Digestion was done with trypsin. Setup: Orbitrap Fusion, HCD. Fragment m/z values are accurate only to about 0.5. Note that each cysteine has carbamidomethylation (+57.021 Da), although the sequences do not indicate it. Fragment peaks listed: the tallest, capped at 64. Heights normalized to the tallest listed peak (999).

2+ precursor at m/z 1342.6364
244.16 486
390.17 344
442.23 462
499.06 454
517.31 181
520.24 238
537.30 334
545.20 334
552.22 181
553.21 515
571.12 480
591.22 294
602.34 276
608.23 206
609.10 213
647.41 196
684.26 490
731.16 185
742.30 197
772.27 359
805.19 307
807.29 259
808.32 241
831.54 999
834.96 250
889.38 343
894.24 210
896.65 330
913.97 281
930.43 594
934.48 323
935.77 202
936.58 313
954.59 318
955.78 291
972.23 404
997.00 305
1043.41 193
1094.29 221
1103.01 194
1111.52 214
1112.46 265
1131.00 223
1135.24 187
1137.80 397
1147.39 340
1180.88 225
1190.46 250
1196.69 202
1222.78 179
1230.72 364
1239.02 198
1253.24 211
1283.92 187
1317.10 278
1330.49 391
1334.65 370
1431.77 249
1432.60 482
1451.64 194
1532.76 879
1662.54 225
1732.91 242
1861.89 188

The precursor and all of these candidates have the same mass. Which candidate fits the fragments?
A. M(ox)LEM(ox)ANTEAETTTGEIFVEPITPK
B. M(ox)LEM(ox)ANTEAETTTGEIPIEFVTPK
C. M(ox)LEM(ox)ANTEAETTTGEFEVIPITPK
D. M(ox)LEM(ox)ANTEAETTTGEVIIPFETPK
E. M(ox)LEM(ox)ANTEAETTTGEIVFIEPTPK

M(ox)LEM(ox)ANTEAETTTGEIVFIEPTPK (E). Totals of matched b and y ions: 14 for A, 14 for B, 13 for C, 12 for D and 16 for E.

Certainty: 99%
Fragment assignments: 244.16: y2, 390.17: b3, 442.23: y4, 537.30: b4, 571.12: y5, 608.23: b5, 684.26: y6, 805.19: b7-H2O, 831.54: y7 or y15(2+), 930.43: y8, 1043.41: y9, 1135.24: b10-NH3, 1253.24: b11, 1330.49: y12, 1431.77: y13, 1532.76: y14, 1732.91: y16, 1861.89: y17